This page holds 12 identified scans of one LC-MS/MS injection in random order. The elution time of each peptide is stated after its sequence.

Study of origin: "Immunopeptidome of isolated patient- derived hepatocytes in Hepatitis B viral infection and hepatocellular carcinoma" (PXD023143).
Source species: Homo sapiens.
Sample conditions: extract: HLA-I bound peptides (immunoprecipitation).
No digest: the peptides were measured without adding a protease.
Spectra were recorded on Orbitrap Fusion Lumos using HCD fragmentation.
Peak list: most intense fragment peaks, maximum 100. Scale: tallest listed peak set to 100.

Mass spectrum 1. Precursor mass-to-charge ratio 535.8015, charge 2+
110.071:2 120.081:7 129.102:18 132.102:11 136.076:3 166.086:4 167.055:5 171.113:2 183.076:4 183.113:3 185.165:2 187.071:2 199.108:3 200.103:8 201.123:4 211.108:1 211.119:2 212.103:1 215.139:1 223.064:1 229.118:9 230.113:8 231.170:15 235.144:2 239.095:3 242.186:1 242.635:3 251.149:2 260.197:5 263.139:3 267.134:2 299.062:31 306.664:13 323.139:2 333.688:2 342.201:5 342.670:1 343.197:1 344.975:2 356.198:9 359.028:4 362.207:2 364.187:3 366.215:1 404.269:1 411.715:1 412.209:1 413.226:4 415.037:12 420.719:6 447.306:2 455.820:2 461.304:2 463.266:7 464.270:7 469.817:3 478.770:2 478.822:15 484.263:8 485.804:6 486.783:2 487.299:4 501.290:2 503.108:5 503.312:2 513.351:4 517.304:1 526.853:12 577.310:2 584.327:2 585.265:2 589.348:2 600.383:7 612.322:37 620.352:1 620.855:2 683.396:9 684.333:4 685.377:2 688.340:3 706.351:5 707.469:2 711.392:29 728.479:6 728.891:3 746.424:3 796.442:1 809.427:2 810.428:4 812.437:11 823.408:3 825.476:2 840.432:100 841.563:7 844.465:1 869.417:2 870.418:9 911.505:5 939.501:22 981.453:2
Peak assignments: 132.102 (y1 +I), 231.170 (y2 +V), 413.226 (b3 +RQQ), 484.263 (b4 +A), 242.635 (b4^2), 612.322 (b5 +Q), 306.664 (b5^2), 711.392 (b6 +V), 356.198 (b6^2), 840.432 (b7 +E), 420.719 (b7^2), 939.501 (b8 +V), 342.201 (y3-H2O), 823.408 (b7-NH3), 411.715 (b7-H2O^2), 412.209 (b7-NH3^2), 584.327 (a5), 683.396 (a6), 812.437 (a7), 911.505 (a8), 201.123 (int(VE-CO)), 211.108 (int(VE-H2O)), 229.118 (int(VE))
Assignment: RQQAQVEVI - 0.99
Another precursor seems to contribute: AQYENPPHI [z=2] - 200.103 (b2), 366.215 (y3), 463.266 (y4), 577.310 (y5), 706.351 (y6), 869.417 (y7)
Recorded at 45.0 min

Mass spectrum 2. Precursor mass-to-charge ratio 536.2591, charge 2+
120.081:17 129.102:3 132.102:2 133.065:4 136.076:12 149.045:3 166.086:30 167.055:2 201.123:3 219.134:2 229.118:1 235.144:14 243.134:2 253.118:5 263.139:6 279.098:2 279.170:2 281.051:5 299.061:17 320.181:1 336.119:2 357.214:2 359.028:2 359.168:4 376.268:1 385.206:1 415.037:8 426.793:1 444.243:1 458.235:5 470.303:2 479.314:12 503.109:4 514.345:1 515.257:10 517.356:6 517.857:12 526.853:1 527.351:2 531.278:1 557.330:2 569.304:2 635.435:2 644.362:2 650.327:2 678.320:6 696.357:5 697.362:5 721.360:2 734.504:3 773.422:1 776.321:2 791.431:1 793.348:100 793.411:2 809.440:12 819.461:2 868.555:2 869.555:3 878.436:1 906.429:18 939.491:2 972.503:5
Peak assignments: 166.086 (y1 +F), 279.170 (y2 +I), 359.168 (b3 +RSD), 458.235 (b4 +V), 515.257 (b5 +G), 678.320 (b6 +Y), 793.348 (b7 +D), 906.429 (b8 +I), 776.321 (b7-NH3), 650.327 (a6), 878.436 (a8), 201.123 (int(DI-CO)), 229.118 (int(DI)), 279.098 (int(YD)), 336.119 (int(GYD)), 120.081 (F immonium), 136.076 (Y immonium)
Assignment: RSDVGYDIF - 0.99
Another precursor seems to contribute: VYIKDLSSF [z=2] - 253.118 (y2), 263.139 (b2), 696.357 (y6), 809.440 (y7), 819.461 (b7), 972.503 (y8)
Recorded at 66.3 min

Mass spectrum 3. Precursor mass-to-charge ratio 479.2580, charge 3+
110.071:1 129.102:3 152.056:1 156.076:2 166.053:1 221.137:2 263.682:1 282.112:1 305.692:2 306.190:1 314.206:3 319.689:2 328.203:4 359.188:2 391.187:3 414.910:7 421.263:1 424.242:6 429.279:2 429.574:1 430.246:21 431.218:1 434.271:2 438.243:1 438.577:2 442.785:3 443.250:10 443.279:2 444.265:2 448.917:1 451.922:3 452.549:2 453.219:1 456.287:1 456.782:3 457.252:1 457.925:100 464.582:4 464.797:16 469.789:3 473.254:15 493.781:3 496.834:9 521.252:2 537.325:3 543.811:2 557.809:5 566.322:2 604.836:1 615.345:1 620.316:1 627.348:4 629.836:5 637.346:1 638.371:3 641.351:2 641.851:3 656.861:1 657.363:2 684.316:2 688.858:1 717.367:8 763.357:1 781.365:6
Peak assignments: 166.053 (y1 +M(+15.99)), 521.252 (y4 +AQR), 684.316 (y5 +Y), 781.365 (y6 +P), 391.187 (y6^2), 221.137 (b3^2 +RRQ), 328.203 (b5^2 +LT), 493.781 (b8^2 +PYA), 557.809 (b9^2 +Q), 457.252 (y4-CH4SO), 620.316 (y5-CH4SO), 717.367 (y6-CH4SO), 359.188 (y6-CH4SO^2), 424.242 (b3-NH3), 537.325 (b4-NH3), 638.371 (b5-NH3), 319.689 (b5-NH3^2), 627.348 (b10-NH3^2), 457.925 (p-CH4SO^3), 473.254 (p-H2O^3)
Assignment: RRQLTPYAQRM(+15.99) - 0.99
Recorded at 26.5 min

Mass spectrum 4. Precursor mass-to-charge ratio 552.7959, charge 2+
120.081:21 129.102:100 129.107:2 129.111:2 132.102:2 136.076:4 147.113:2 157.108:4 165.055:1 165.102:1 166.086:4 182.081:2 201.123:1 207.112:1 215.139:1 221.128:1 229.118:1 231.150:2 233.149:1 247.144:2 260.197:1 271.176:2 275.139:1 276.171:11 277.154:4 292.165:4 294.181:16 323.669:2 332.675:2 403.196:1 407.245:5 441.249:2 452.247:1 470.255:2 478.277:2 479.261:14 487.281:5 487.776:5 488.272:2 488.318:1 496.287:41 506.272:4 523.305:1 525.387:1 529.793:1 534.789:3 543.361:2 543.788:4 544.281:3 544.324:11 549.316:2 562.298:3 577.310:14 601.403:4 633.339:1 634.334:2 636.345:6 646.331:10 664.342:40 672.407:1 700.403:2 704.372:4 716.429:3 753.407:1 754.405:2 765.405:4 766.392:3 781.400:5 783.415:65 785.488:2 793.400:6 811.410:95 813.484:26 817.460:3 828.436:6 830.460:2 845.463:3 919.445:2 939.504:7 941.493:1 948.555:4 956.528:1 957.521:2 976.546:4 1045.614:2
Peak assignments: 166.086 (y1 +F), 294.181 (y2 +K), 441.249 (y3 +F), 506.272 (b4), 577.310 (b5 +A), 664.342 (b6 +S), 332.675 (b6^2), 811.410 (b7 +F), 939.504 (b8 +K), 470.255 (b8^2), 276.171 (y2-H2O), 277.154 (y2-NH3), 646.331 (b6-H2O), 323.669 (b6-H2O^2), 793.400 (b7-H2O), 478.277 (a4), 549.316 (a5), 636.345 (a6), 783.415 (a7), 543.788 (p-H2O^2), 544.281 (p-NH3^2), 120.081 (F immonium), 136.076 (Y immonium)
Assignment: RYSVASFKF - 0.99
Recorded at 60.1 min

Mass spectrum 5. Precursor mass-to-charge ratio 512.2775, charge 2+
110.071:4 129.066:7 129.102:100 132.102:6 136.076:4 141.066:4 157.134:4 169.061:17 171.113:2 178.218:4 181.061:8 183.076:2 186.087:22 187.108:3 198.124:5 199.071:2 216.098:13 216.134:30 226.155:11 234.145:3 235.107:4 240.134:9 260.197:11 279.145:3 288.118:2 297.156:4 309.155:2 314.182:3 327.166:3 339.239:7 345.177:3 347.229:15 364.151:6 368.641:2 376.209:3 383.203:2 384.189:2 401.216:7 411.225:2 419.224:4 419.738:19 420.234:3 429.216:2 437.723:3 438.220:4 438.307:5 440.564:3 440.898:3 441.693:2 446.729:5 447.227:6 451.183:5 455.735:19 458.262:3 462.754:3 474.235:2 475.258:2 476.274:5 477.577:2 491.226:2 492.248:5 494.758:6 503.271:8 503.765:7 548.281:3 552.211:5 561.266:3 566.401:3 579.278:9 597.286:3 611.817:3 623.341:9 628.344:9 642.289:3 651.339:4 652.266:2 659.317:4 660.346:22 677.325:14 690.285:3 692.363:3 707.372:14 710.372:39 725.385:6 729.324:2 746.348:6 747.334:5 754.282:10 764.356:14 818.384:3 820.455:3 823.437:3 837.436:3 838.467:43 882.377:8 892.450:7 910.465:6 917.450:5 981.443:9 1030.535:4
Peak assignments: 132.102 (y1 +I), 260.197 (y2 +K), 347.229 (y3 +S), 476.274 (y4 +E), 623.341 (y5 +F), 710.372 (y6 +S), 838.467 (y7 +K), 419.738 (y7^2), 186.087 (b2 +GQ), 314.182 (b3 +K), 401.216 (b4 +S), 548.281 (b5 +F), 677.325 (b6 +E), 764.356 (b7 +S), 892.450 (b8 +K), 446.729 (b8^2), 458.262 (y4-H2O), 692.363 (y6-H2O), 820.455 (y7-H2O), 411.225 (y7-NH3^2), 475.258 (y8-NH3^2), 169.061 (b2-NH3), 297.156 (b3-NH3), 383.203 (b4-H2O), 384.189 (b4-NH3), 659.317 (b6-H2O), 746.348 (b7-H2O), 747.334 (b7-NH3), 437.723 (b8-H2O^2), 438.220 (b8-NH3^2), 503.271 (p-H2O^2), 503.765 (p-NH3^2), 327.166 (int(ESK-H2O)), 345.177 (int(ESK)), 364.151 (int(SFE)), 451.183 (int(SFES)), 492.248 (int(KSFE))
Assignment: GQKSFESKI - 0.99
Recorded at 33.0 min

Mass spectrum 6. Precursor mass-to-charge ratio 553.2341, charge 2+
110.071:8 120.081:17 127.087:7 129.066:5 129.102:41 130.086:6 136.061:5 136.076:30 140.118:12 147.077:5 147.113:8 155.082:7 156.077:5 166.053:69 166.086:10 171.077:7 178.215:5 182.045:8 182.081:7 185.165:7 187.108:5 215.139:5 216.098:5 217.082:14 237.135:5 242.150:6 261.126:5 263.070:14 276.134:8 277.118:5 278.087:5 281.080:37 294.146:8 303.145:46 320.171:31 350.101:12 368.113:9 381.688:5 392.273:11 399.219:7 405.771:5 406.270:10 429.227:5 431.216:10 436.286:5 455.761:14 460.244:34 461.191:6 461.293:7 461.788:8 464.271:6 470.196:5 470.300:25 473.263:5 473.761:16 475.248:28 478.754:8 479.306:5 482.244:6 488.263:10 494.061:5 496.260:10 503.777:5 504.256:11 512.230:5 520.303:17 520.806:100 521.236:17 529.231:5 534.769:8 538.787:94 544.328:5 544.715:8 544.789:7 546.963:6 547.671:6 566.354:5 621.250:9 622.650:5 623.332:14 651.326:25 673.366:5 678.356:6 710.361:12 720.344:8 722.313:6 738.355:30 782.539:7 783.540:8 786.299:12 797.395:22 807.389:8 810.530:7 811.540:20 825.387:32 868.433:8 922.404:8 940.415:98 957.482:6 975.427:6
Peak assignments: 166.053 (y1 +M(+15.99)), 281.080 (y2 +D), 368.113 (y3 +S), 786.299 (y7), 320.171 (b2 +YR), 504.256 (b4 +PS), 651.326 (b5 +F), 738.355 (b6 +S), 825.387 (b7 +S), 940.415 (b8 +D), 217.082 (y2-CH4SO), 263.070 (y2-H2O), 350.101 (y3-H2O), 303.145 (b2-NH3), 720.344 (b6-H2O), 922.404 (b8-H2O), 623.332 (a5), 710.361 (a6), 797.395 (a7), 521.236 (p-CH4SO^2), 488.263 (int(RPSF)), 621.250 (int(PSFSSD)), 120.081 (F immonium), 136.076 (Y immonium)
Assignment: YRPSFSSDM(+15.99) - 0.99
Recorded at 38.7 min

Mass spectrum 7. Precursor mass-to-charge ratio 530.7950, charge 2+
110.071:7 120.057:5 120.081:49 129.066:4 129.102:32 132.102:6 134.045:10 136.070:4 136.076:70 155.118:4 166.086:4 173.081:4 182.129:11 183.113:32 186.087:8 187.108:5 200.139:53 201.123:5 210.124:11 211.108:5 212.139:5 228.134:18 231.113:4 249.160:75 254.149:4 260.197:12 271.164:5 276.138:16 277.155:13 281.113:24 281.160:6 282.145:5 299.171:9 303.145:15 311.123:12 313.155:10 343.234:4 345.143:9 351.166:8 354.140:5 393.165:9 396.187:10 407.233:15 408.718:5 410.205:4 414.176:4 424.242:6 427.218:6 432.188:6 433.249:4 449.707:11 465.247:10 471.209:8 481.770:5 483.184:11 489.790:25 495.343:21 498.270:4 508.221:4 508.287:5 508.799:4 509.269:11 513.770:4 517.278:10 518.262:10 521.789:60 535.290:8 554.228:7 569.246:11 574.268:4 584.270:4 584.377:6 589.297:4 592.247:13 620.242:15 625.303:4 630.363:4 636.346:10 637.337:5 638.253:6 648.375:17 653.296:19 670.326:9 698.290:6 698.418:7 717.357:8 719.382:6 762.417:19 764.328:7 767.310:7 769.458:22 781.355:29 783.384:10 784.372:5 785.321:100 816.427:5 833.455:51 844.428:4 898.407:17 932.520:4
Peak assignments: 132.102 (y1 +I), 260.197 (y2 +K), 407.233 (y3 +M(+15.99)), 535.290 (y4 +Q), 648.375 (y5 +L), 762.417 (y6 +N), 833.455 (y7 +A), 932.520 (y8 +V), 228.134 (b2 +QV), 299.171 (b3 +A), 465.247 (b8^2), 343.234 (y3-CH4SO), 517.278 (y4-H2O), 518.262 (y4-NH3), 584.377 (y5-CH4SO), 698.418 (y6-CH4SO), 769.458 (y7-CH4SO), 816.427 (y7-NH3), 408.718 (y7-NH3^2), 210.124 (b2-H2O), 211.108 (b2-NH3), 281.160 (b3-H2O), 282.145 (b3-NH3), 396.187 (b4-NH3), 508.287 (b5-H2O), 509.269 (b5-NH3), 636.346 (b6-H2O), 783.384 (b7-H2O), 784.372 (b7-NH3), 200.139 (a2), 521.789 (p-H2O^2)
Assignment: QVANLQM(+15.99)KI - 0.99
Another precursor seems to contribute: YISEHEHF [z=2] - 166.086 (y1), 277.155 (b2), 303.145 (y2), 432.188 (y3), 569.246 (y4), 698.290 (y5), 785.321 (y6), 898.407 (y7)
Recorded at 43.9 min

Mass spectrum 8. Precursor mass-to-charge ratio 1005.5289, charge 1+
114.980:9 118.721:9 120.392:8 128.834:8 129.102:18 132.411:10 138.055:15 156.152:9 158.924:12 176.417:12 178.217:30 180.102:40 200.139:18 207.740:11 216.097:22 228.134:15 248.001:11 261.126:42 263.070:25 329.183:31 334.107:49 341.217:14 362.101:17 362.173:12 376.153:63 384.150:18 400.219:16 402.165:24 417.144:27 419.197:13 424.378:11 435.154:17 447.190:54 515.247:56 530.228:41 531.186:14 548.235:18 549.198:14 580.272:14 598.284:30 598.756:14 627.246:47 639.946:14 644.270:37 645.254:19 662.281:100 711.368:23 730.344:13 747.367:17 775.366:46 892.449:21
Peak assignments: 892.449 (y8), 261.126 (b2 +IM(+15.99)), 376.153 (b3 +D), 447.190 (b4 +A), 548.235 (b5 +T), 662.281 (b6 +N), 775.366 (b7 +I), 530.228 (b5-H2O), 598.284 (b6-CH4SO), 644.270 (b6-H2O), 645.254 (b6-NH3), 711.368 (b7-CH4SO), 419.197 (a4), 747.367 (a7), 329.183 (int(TNI)), 334.107 (int(M(+15.99)DA)), 341.217 (int(NIL)), 400.219 (int(ATNI)), 402.165 (int(DATN)), 435.154 (int(M(+15.99)DAT))
Assignment: IM(+15.99)DATNILV - 0.99
Recorded at 68.2 min

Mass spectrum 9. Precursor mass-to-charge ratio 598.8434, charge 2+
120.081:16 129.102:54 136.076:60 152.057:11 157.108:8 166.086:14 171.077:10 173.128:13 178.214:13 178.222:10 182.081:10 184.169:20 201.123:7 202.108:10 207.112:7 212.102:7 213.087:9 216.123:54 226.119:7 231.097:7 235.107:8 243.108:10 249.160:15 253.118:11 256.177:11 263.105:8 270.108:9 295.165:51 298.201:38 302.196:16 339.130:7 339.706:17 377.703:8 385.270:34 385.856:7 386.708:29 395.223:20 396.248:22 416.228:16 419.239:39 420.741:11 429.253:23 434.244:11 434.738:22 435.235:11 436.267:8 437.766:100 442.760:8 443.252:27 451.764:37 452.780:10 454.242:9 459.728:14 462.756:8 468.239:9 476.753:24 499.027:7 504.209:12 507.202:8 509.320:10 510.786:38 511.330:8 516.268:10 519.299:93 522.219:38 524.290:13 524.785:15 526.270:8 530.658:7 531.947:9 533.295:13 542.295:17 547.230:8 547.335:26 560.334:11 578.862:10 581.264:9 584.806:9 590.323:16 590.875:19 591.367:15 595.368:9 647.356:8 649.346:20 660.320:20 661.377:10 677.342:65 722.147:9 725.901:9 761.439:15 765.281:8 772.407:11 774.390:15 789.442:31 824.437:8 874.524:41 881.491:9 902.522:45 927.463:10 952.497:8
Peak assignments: 295.165 (y2 +YI), 256.177 (b2 +RV), 419.239 (b3 +Y), 547.335 (b4 +K), 661.377 (b5 +N), 789.442 (b6 +Q), 395.223 (b6^2), 902.522 (b7 +I), 451.764 (b7^2), 533.295 (b8^2 +Y), 772.407 (b6-NH3), 386.708 (b6-NH3^2), 442.760 (b7-H2O^2), 443.252 (b7-NH3^2), 524.290 (b8-H2O^2), 524.785 (b8-NH3^2), 761.439 (a6), 874.524 (a7), 136.076 (Y immonium)
Assignment: RVYKNQIYI - 0.99
Recorded at 46.3 min

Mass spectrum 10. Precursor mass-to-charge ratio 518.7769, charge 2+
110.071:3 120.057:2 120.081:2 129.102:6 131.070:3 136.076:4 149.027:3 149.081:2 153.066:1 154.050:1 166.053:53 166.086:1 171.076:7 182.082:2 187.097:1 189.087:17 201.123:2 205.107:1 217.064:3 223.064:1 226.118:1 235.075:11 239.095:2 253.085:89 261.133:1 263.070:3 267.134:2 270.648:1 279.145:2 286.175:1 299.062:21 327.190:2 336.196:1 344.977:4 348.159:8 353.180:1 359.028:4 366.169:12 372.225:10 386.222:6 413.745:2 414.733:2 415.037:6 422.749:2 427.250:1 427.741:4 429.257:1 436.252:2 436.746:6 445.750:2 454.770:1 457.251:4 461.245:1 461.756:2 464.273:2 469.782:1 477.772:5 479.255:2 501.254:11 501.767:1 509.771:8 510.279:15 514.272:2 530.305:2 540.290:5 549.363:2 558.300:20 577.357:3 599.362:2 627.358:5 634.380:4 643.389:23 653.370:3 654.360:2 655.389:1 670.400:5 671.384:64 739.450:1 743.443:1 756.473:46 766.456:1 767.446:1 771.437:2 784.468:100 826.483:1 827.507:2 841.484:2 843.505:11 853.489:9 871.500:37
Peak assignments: 166.053 (y1 +M(+15.99)), 253.085 (y2 +S), 366.169 (y3 +L), 479.255 (y4 +I), 457.251 (b4), 558.300 (b5 +T), 671.384 (b6 +I), 336.196 (b6^2), 784.468 (b7 +L), 871.500 (b8 +S), 436.252 (b8^2), 189.087 (y2-CH4SO), 235.075 (y2-H2O), 348.159 (y3-H2O), 461.245 (y4-H2O), 540.290 (b5-H2O), 270.648 (b5-H2O^2), 653.370 (b6-H2O), 654.360 (b6-NH3), 327.190 (b6-H2O^2), 766.456 (b7-H2O), 767.446 (b7-NH3), 853.489 (b8-H2O), 427.250 (b8-H2O^2), 427.741 (b8-NH3^2), 429.257 (a4), 530.305 (a5), 643.389 (a6), 756.473 (a7), 843.505 (a8), 509.771 (p-H2O^2), 201.123 (int(LS)), 286.175 (int(ATI))
Assignment: RQTATILSM(+15.99) - 0.98
Recorded at 40.2 min

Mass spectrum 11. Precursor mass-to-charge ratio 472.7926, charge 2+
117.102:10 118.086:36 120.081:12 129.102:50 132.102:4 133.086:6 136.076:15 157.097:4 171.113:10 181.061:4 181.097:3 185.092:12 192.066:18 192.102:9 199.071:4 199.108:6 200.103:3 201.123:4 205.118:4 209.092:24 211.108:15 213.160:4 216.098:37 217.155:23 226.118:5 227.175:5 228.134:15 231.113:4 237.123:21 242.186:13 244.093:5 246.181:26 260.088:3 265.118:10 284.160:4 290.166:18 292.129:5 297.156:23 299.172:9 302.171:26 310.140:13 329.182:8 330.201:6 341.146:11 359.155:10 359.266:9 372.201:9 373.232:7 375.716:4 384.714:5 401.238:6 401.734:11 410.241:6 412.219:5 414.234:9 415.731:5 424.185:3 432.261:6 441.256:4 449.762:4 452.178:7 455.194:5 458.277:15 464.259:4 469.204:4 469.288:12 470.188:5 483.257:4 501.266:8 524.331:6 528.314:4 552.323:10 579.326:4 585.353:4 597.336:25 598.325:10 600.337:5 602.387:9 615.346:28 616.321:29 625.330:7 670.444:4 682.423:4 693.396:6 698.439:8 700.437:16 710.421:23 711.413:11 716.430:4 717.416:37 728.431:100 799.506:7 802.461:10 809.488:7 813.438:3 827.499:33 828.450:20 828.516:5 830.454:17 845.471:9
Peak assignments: 118.086 (y1 +V), 217.155 (y2 +V), 717.416 (y7), 528.314 (b5), 615.346 (b6 +S), 728.431 (b7 +L), 827.499 (b8 +V), 410.241 (b4-NH3), 597.336 (b6-H2O), 598.325 (b6-NH3), 299.172 (b6-H2O^2), 710.421 (b7-H2O), 809.488 (b8-H2O), 700.437 (a7), 799.506 (a8), 284.160 (int(TSL-H2O)), 302.171 (int(TSL)), 401.238 (int(TSLV))
Assignment: KVAQTSLVV - 0.99
Recorded at 48.0 min

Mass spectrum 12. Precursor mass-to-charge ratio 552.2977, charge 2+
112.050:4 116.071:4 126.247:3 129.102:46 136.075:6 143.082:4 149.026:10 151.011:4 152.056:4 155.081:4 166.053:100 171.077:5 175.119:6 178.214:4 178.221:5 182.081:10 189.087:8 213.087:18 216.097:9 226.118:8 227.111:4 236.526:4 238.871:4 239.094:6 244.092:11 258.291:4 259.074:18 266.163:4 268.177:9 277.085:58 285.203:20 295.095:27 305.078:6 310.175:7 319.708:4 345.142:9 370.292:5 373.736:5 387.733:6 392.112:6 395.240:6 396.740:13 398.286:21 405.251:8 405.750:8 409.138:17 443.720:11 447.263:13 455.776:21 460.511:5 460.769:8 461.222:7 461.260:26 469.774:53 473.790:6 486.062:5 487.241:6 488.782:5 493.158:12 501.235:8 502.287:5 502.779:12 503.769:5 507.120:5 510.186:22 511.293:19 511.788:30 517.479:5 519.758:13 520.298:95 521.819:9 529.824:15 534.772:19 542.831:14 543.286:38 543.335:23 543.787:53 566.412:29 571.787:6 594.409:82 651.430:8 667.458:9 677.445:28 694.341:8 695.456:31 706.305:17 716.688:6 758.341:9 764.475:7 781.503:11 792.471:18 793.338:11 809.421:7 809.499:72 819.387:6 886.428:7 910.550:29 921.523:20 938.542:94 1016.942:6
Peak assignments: 166.053 (y1 +M(+15.99)), 295.095 (y2 +E), 409.138 (y3 +N), 510.186 (y4 +T), 706.305 (y6 +PV), 819.387 (y7 +L), 285.203 (b2 +KR), 398.286 (b3 +L), 594.409 (b5 +PV), 695.456 (b6 +T), 809.499 (b7 +N), 405.251 (b7^2), 938.542 (b8 +E), 469.774 (b8^2), 277.085 (y2-H2O), 345.142 (y3-CH4SO), 392.112 (y3-NH3), 493.158 (y4-NH3), 268.177 (b2-NH3), 677.445 (b6-H2O), 792.471 (b7-NH3), 396.740 (b7-NH3^2), 921.523 (b8-NH3), 460.769 (b8-H2O^2), 461.260 (b8-NH3^2), 370.292 (a3), 566.412 (a5), 667.458 (a6), 781.503 (a7), 910.550 (a8), 520.298 (p-CH4SO^2), 543.286 (p-H2O^2), 543.787 (p-NH3^2), 216.097 (int(TN)), 244.092 (int(NE)), 405.750 (b7^2 M+1)
Assignment: KRLPVTNEM(+15.99) - 0.99
Recorded at 24.9 min